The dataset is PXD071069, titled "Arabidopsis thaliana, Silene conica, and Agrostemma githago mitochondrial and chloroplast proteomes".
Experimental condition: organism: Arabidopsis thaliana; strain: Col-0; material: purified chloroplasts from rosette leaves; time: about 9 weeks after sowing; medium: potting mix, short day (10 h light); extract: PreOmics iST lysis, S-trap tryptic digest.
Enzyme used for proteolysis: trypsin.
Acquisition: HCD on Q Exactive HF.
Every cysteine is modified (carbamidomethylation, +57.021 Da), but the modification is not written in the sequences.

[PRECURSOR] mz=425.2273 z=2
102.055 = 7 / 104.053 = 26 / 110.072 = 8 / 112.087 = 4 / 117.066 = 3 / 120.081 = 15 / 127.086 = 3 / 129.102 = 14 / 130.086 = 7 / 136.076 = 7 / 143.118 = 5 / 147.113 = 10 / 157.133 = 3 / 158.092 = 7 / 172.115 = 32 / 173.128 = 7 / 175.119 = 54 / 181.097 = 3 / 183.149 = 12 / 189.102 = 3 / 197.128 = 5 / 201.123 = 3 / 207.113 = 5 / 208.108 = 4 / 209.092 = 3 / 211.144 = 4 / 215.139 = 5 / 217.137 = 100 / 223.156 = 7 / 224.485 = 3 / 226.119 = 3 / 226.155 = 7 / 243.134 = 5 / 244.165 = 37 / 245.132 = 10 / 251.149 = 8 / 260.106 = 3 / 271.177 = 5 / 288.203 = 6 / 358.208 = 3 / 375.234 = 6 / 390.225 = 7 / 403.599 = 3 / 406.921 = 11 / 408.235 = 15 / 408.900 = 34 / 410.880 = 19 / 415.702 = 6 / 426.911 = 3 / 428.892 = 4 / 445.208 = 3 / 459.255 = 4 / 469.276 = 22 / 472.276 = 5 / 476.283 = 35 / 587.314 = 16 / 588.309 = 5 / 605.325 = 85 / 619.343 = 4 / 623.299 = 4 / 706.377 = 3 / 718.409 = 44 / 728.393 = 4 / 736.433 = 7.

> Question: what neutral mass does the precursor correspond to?
With 1.00728 as the proton mass, (m/z − 1.00728) × 2 = 848.440 Da.

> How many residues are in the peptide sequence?
7 residues.

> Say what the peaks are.
E immonium = 102.055; M immonium = 104.053; R-NH3 immonium = 112.087; y1-NH3 = 158.092; SL-CO internal = 173.128; y1 = 175.119; SL internal = 201.123; LE-CO internal = 215.139; a2 = 217.137; LE internal = 243.134; b2 = 245.132; y2-NH3 = 271.177; y2 = 288.203; y3-NH3 = 358.208; y3 = 375.234; y4-NH3 = 459.255; y4 = 476.283; y5-H2O = 587.314; y5 = 605.325; y6 = 718.409

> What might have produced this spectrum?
{"MLETSLR": 0.99}